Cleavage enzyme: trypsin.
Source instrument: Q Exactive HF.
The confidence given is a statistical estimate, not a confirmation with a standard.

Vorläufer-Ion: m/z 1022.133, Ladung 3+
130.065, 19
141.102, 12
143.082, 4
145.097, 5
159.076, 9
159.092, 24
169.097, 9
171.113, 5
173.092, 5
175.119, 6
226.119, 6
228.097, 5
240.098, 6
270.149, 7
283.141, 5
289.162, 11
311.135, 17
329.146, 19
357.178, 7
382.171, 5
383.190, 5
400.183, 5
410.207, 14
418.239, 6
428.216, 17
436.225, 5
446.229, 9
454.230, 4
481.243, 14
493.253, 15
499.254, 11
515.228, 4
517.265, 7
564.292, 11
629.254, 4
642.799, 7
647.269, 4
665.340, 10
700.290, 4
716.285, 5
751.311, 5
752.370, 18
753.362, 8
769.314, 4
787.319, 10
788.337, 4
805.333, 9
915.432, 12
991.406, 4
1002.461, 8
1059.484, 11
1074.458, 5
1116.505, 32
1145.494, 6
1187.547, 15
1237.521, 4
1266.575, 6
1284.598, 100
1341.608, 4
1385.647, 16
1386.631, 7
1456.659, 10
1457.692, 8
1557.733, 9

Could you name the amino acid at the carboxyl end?
R = arginine.

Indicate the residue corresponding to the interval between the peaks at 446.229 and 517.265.
The two peaks differ by 71.036; this matches alanine (A), residue mass 71.037.

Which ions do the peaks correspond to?
ion	m/z
y1 +R	175.119
y3 +GG	289.162
y4 +F	436.225
y5 +G	493.253
y6 +A	564.292
y7 +T	665.340
y8 +S	752.370
y9 +Y	915.432
y10 +S	1002.461
y11 +G	1059.484
y12 +G	1116.505
y13 +A	1187.547
y14 +P	1284.598
y14++	642.799
y15 +T	1385.647
y17 +TA	1557.733
b2 +AS	159.076
b5 +STV	446.229
b6 +A	517.265
y14-H2O	1266.575
b3-H2O	228.097
b4-H2O	329.146
b5-H2O	428.216
b6-H2O	499.254
b14-H2O	1145.494
int(AP-CO)	141.102
int(TA-CO)	145.097
int(AP)	169.097
int(VA)	171.113
int(TA)	173.092
int(PAG)	226.119
int(PAGG)	283.141
immonium W	159.092

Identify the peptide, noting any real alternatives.
ASSTVAPSSSSGGSSAWTATPAGGSYSTAGFGGR (confidence 99%)